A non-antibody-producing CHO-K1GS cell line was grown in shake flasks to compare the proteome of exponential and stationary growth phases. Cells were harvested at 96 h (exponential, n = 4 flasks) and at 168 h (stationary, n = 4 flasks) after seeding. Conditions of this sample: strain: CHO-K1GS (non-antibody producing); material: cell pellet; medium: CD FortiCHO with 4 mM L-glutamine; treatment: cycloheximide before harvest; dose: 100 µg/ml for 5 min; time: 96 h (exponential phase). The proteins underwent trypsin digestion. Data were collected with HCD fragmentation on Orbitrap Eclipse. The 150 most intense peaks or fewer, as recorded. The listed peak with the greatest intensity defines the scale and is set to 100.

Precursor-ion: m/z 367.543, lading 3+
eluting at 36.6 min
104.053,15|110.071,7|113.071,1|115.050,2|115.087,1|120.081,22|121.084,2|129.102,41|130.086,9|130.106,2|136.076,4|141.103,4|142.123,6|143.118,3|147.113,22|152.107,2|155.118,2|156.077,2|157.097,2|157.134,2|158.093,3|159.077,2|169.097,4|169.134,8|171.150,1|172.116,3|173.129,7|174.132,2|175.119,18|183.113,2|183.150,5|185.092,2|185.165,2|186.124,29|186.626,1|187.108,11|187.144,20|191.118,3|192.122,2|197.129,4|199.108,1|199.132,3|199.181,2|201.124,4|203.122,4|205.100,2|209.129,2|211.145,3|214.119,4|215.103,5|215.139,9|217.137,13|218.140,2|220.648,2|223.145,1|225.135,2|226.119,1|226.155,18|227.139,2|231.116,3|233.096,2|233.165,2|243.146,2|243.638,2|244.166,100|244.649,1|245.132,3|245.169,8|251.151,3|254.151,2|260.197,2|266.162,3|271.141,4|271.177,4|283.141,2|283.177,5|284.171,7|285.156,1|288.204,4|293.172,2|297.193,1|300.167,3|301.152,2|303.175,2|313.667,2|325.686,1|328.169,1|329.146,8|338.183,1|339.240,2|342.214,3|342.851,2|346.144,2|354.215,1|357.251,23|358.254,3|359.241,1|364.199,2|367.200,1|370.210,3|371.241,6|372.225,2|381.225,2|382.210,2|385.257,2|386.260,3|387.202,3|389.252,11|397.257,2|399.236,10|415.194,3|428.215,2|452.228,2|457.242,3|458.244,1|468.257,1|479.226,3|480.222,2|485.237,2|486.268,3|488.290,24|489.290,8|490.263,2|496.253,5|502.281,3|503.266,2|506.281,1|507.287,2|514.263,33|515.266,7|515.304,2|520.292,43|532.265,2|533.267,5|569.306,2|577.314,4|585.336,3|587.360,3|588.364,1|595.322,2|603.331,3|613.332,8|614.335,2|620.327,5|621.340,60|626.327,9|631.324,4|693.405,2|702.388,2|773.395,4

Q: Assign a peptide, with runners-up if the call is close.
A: GKGGVDVMLPK, 99%

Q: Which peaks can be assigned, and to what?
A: 244.166 (y_2); 129.102 (y_1-H2O); 514.263 (b_6); 186.124 (b_2); 488.290 (y_4); 357.251 (y_3); 147.113 (y_1); 226.155 (y_2-H2O); 104.053 (immonium M); 399.236 (b_5); 130.086 (y_1-NH3); 489.290 (y_4+i); 245.169 (y_2+i); 613.332 (b_7); 329.146 (GGVD internal); 515.266 (b_6+i); 371.241 (a_5); 496.253 (b_6-H2O); 169.097 (b_2-NH3); 214.119 (GGV internal); 300.167 (b_4); 587.360 (y_5); 358.254 (y_3+i); 191.118 (b_5-H2O²⁺); 342.214 (KGGV internal); 486.268 (a_6); 585.336 (a_7); 382.210 (b_5-NH3); 283.141 (b_4-NH3); 381.225 (b_5-H2O); 702.388 (y_6); 243.146 (b_3); 595.322 (b_7-H2O); 225.135 (b_3-H2O); 227.139 (y_2-NH3); 614.335 (b_7+i); 130.106 (y_1-H2O+i); 339.240 (y_3-H2O); 346.144 (DVM internal); 588.364 (y_5+i); 226.119 (b_3-NH3); 113.071 (b_3-H2O²⁺); 244.649 (y_4²⁺)
Likely co-fragmented peptide: GGTLFGGDIHK, 3+, precursor 367.86. Ions: 115.050 (b_2); 284.171 (y_2); 397.257 (y_3); 569.306 (y_5); 626.327 (y_6); 773.395 (y_7)